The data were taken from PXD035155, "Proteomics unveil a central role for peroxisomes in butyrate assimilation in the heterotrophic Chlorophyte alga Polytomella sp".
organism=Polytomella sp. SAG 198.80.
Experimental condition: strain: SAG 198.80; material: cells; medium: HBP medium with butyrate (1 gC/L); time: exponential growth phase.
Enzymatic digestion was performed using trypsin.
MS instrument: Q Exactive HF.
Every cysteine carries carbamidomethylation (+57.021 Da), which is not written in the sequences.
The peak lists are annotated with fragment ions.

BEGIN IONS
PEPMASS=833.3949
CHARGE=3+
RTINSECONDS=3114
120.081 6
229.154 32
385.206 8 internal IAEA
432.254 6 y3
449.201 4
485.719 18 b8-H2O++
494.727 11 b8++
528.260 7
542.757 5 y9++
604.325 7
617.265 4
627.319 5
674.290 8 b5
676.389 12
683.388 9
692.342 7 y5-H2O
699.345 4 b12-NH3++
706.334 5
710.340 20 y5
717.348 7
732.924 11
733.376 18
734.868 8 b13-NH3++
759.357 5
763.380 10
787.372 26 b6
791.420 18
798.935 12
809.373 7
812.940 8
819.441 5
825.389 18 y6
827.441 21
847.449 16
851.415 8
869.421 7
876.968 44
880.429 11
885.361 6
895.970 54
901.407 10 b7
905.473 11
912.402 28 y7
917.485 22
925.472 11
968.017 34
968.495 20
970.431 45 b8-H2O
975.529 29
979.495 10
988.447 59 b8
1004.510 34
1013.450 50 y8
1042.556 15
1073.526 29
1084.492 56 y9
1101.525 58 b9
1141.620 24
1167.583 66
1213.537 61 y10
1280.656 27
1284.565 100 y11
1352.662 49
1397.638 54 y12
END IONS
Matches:
* ERCDLLNSIIAEATSDYDREK 0.99
Modified residues: only the fixed ones
Monoisotopic mass: 2497.1755 Da
Precursor mass error: -5.0 ppm
Backbone bonds with an ion: 13 of 20
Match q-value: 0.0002
Residues whose order the peaks leave open: E1-L5, Y17-D18, R19-K21